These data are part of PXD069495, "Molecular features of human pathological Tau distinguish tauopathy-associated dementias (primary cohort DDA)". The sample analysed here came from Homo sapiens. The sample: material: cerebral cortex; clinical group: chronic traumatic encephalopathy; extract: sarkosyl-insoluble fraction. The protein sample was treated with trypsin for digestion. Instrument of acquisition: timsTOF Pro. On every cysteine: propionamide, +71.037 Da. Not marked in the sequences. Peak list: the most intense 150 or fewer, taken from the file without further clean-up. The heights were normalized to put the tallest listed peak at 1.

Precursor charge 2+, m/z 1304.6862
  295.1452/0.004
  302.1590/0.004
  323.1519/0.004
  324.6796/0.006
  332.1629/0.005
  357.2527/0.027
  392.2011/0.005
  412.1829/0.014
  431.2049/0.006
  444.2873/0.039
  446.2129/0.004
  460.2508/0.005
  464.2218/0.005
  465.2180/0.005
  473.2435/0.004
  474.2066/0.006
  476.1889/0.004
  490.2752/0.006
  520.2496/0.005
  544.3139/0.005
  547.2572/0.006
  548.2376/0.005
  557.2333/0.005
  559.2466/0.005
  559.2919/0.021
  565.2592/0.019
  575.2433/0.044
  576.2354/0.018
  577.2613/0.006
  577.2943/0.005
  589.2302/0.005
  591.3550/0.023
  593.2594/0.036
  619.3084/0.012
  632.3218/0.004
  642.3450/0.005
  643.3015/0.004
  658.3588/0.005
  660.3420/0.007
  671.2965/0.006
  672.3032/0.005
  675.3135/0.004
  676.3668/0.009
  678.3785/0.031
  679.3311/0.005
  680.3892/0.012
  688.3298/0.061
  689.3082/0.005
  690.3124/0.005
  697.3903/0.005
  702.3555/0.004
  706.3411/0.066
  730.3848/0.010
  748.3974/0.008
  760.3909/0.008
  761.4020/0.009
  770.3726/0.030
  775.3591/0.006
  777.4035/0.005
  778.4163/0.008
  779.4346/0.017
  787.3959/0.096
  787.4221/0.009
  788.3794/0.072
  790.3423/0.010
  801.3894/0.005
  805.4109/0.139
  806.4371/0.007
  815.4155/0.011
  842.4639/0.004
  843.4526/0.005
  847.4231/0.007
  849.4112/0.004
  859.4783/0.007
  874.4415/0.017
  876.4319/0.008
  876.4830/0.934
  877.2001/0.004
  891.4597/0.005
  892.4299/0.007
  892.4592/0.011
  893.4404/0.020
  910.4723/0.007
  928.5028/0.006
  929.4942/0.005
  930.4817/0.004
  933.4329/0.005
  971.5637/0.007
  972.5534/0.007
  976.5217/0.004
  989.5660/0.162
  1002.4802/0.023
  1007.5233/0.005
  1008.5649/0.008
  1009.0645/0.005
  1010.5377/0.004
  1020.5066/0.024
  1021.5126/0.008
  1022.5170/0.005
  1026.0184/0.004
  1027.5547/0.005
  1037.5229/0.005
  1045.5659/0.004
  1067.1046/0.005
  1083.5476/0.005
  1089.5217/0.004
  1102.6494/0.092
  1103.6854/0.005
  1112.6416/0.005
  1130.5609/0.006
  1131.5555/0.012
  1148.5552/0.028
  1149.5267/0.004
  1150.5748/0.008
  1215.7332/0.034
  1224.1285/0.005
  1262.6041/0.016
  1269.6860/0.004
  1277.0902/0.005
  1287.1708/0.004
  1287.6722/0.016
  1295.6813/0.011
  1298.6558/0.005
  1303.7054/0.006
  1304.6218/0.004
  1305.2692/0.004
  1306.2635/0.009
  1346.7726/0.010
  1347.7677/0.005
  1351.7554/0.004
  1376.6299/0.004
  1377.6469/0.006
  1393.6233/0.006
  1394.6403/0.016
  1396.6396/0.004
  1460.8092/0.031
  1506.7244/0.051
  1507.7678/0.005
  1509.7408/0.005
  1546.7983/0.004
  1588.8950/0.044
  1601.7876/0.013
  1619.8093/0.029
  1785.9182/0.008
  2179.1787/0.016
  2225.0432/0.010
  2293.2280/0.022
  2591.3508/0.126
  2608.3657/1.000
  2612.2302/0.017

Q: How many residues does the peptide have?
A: It has 23 residues.

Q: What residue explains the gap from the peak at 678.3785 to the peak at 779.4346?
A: Gap 101.0561: threonine (T), residue mass 101.0477.

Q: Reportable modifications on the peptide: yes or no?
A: No reportable modification.

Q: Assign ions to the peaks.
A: precursor at 2608.3657, y8 at 876.4830, y9 at 989.5660, b7 at 805.4109, b7-H2O at 787.3959, y10 at 1102.6494, b7-NH3 at 788.3794, b6 at 706.3411, b6-H2O at 688.3298, b13 at 1506.7244, b5-H2O at 575.2433, y14 at 1588.8950, y4 at 444.2873, b5 at 593.2594, y11 at 1215.7332, y6 at 678.3785, y13 at 1460.8092, b14 at 1619.8093, b10 at 1148.5552, y3 at 357.2527, b9 at 1020.5066, y5 at 591.3550, b9-H2O at 1002.4802, y20 at 2293.2280, a5 at 565.2592, b5-NH3 at 576.2354, b8-H2O at 874.4415, y7 at 779.4346, y19 at 2179.1787, b11 at 1262.6041, b4-H2O at 412.1829, b14-H2O at 1601.7876, precursor-H2O(2+) at 1295.6813, y12 at 1346.7726, y18(2+) at 1008.5649, b9 M+1 at 1021.5126, b8 at 892.4299, y9-H2O at 971.5637, y9-NH3 at 972.5534, b10-H2O at 1130.5609, b12 at 1393.6233, y18(2+) M+1 at 1009.0645, b9 M+2 at 1022.5170, internal-FSP at 332.1629, b6-NH3 at 689.3082, y12 M+1 at 1347.7677, b12-NH3 at 1376.6299

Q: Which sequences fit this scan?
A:
#1 ESVNYLVSQQNMLLIPTSFSPLK - near certain

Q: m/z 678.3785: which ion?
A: The ion y6 accounts for m/z 678.3785: the last 6 residues (SFSPLK), charge 1+.

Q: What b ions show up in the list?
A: b5, b6, b7, b8, b9, b10, b11, b12, b13 and b14.

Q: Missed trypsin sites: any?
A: It has none.